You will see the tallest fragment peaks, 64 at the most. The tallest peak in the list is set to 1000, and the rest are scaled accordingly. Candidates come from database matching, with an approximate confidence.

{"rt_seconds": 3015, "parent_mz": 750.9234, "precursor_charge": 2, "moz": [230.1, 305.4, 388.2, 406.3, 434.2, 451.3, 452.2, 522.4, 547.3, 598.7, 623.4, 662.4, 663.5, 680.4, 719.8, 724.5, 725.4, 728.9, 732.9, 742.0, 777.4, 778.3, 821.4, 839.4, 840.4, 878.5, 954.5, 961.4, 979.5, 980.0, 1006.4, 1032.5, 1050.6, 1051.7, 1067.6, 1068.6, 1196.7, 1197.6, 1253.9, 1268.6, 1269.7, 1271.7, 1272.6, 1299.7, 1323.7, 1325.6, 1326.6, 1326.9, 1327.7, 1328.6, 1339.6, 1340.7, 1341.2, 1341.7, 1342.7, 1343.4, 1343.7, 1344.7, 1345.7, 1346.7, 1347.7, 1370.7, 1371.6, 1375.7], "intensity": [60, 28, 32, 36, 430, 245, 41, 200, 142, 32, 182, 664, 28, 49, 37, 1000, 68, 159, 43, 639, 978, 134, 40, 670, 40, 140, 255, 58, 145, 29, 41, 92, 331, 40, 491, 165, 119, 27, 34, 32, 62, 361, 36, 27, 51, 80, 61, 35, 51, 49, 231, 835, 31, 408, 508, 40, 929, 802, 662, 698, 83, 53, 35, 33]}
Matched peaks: 451.3 is y1, 522.4 is y2, 623.4 is y3, 724.5 is y4, 839.4 is y5, 954.5 is y6, 1067.6 is y7, 434.2 is b1, 547.3 is b2, 662.4 is b3, 777.4 is b4, 878.5 is b5, 979.5 is b6, 1050.6 is b7, 821.4 is y5-H2O, 1032.5 is b7-H2O, 406.3 is a1, 742.0 is precursor-H2O^2+, 452.2 is y1 M+1, 663.5 is b3 M+1, 725.4 is y4 M+1, 778.3 is b4 M+1, 840.4 is y5 M+1, 1051.7 is b7 M+1, 1068.6 is y7 M+1
Likeliest peptide: [TMTpro]-ELDDTTAK[TMTpro] (confident, 99%)
Modified residues: a TMTpro tag on the N-terminus and a TMTpro tag on K8
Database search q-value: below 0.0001
Protein: Ribosome-recycling factor (frr, A0A291QH91)
Species: Streptomyces formicae
Observed mass: 1499.832 Da

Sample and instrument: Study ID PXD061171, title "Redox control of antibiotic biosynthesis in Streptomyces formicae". Organism of origin: Streptomyces formicae. Experimental condition: material: whole-cell biomass; medium: SFM agar; time: 5 days growth. Protease for the digest: trypsin. These are CID spectra acquired on Orbitrap Eclipse. The fragment scans are low resolution (about ±0.5 m/z).